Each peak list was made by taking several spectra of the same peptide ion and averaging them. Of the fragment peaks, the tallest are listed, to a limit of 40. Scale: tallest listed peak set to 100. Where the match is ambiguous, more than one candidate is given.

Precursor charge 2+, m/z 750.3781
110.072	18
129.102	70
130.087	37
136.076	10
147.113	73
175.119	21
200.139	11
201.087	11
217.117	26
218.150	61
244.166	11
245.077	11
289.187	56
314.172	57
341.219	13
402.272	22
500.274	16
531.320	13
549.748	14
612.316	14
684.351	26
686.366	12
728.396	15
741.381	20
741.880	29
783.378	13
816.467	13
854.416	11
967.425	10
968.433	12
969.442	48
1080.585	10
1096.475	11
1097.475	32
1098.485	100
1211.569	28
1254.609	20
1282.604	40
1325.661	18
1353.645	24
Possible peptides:
- R[Oxidation]YYLGNADEIAAK - 0.99
Mods: oxidation on R1; Chemical formula: C66H102N18O22; Cleavages seen: 8 of 12; From protein: 2,3-bisphosphoglycerate-dependent phosphoglycerate mutase (gpmA, P62707); Order not shown by the fragments: R1-L4, G5-N6
Fragment assignments: 129.102 = y1-H2O, 130.087 = y1-NH3, 136.076 = imm Y, 147.113 = y1, 200.139 = y2-H2O, 218.150 = y2, 245.077 = internal DE, 289.187 = y3, 314.172 = internal EIA, 402.272 = y4, 531.320 = y5, 549.748 = b9^2+, 612.316 = b4, 741.381 = p-H2O^2+, 741.880 = p-H2O^2+ M+1, 783.378 = b6, 854.416 = b7, 969.442 = b8, 1098.485 = b9, 1211.569 = b10, 1254.609 = a11, 1282.604 = b11, 1325.661 = a12, 1353.645 = b12

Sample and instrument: Material from Escherichia coli was analysed. Acquired with HCD fragmentation.